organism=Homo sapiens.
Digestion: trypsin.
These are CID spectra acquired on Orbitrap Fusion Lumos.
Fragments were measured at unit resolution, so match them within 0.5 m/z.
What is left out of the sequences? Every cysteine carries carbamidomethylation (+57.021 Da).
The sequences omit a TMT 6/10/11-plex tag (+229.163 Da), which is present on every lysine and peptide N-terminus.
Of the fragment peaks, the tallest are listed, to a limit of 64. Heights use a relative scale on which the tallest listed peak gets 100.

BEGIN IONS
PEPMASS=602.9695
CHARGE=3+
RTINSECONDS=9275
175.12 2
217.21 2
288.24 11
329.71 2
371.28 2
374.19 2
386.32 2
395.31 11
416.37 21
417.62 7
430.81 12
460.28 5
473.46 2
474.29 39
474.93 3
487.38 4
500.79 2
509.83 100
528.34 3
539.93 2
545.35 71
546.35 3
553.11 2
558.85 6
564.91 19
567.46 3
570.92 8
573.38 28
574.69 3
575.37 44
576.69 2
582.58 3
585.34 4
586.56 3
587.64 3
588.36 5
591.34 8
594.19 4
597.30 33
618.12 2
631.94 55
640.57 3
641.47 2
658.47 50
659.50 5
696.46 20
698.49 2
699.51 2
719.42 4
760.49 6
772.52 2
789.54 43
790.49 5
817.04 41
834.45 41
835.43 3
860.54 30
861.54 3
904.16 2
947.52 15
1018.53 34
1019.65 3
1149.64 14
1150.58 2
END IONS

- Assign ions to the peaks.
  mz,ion
288.24,y2
416.37,y3
545.35,y4
658.47,y5
789.54,y6
395.31,y6++
860.54,y7
430.81,y7++
487.38,y8++
588.36,b3
719.42,b4
834.45,b5
947.52,b6
474.29,b6++
1018.53,b7
509.83,b7++
1149.64,b8
575.37,b8++
631.94,b9++
696.46,b10++
760.49,b11++
817.04,b12++
528.34,y4-NH3
500.79,b7-H2O++
597.30,precursor-H2O+++
546.35,y4 13C
659.50,y5 13C
790.49,y6 13C
835.43,b5 13C
861.54,y7 13C
1019.65,b7 13C
1150.58,b8 13C

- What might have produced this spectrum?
  DQDMDIAMIEQLR, firm

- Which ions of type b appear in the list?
  b3, b4, b5, b6, b7, b8, b9, b10, b11 and b12.

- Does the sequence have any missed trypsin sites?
  None.

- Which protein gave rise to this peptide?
  Leucine-rich repeat and calponin homology domain-containing protein 1 (LRCH1, Q9Y2L9), residues 444 to 456.

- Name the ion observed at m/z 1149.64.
  m/z 1149.64 = b8; the first 8 residues (DQDMDIAM), charge 1+.